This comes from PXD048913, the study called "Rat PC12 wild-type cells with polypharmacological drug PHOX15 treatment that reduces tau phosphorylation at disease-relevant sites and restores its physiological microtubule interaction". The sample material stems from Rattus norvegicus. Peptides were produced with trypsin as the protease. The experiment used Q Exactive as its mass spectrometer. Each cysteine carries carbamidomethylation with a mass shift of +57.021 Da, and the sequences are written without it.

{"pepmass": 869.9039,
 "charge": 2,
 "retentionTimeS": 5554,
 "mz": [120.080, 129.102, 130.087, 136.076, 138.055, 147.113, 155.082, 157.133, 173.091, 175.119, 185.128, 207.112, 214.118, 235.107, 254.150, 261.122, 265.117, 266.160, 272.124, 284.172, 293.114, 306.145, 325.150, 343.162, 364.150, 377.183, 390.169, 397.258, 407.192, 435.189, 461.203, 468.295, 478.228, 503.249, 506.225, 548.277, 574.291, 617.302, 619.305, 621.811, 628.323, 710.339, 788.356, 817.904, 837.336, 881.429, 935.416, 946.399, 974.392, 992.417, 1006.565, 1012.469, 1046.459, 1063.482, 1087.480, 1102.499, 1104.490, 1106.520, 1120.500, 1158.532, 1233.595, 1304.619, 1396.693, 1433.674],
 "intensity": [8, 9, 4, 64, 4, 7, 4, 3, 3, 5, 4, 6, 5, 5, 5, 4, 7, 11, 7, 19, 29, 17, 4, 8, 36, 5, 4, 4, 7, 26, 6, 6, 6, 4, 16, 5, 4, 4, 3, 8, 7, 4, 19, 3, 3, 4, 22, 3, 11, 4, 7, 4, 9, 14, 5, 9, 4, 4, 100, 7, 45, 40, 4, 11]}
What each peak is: 120.080 imm. F; 129.102 y1-H2O+; 130.087 y1-NH3+; 136.076 imm. Y; 147.113 y1+; 157.133 internal AL-CO; 185.128 internal AL; 207.112 internal AY-CO; 235.107 internal AY; 265.117 internal YE-CO; 266.160 y2-H2O+; 284.172 y2+; 293.114 internal YE; 306.145 b3+; 364.150 internal AYE; 397.258 y3+; 407.192 a4+; 435.189 b4+; 468.295 y4+; 478.228 a5+; 506.225 b5+; 617.302 y10++; 619.305 b6+; 628.323 y5+; 788.356 y6+; 935.416 y7+; 1046.459 y8-NH3+; 1063.482 y8+; 1120.500 y9+; 1233.595 y10+; 1304.619 y11+; 1433.674 y12+
Peptide call: AAYEALGQFCCALHK
Chance of being right: 99%
Other contenders: none
PTMs: only the fixed ones | Chemical formula: C76H115N21O22S2 | Precursor error: -2.0 ppm | Backbone bonds with an ion: 12 of 14 | Residues the ladder does not order: A1-Y3